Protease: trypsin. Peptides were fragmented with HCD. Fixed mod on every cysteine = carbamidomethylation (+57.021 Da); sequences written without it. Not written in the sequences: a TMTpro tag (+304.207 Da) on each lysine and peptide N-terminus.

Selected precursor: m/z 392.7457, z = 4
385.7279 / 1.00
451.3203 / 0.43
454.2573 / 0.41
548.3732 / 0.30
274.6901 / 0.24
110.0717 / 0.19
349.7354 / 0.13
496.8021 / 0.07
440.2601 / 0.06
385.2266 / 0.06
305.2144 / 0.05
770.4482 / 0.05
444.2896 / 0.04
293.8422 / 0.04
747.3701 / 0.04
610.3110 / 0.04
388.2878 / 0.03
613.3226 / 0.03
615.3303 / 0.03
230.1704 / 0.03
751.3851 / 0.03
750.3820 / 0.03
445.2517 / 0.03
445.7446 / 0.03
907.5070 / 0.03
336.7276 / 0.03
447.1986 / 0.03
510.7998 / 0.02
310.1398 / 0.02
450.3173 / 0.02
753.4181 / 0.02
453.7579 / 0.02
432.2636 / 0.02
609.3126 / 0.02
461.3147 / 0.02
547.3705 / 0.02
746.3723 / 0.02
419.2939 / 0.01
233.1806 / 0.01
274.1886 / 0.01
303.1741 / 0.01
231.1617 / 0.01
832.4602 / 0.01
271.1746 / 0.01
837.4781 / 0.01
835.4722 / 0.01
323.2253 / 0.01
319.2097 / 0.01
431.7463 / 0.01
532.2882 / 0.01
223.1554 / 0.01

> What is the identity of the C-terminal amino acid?
K (lysine).

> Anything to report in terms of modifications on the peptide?
No.

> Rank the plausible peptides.
#1 RPPDHIPK: 0.98

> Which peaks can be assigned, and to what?
imm(H): 110.0717
b1++: 231.1617
b2-NH3++: 271.1746
y2++: 274.6901
b5+++: 303.1741
whole tag: 305.2144
int PPD: 310.1398
b3-H2O++: 319.2097
b4++: 385.7279
b5-H2O++: 445.2517
b5-NH3++: 445.7446
int PPDH: 447.1986
y1: 451.3203
b5++: 454.2573
b1: 461.3147
b6++: 510.7998
y2: 548.3732
b4-NH3: 753.4181
b4: 770.4482
b5: 907.5070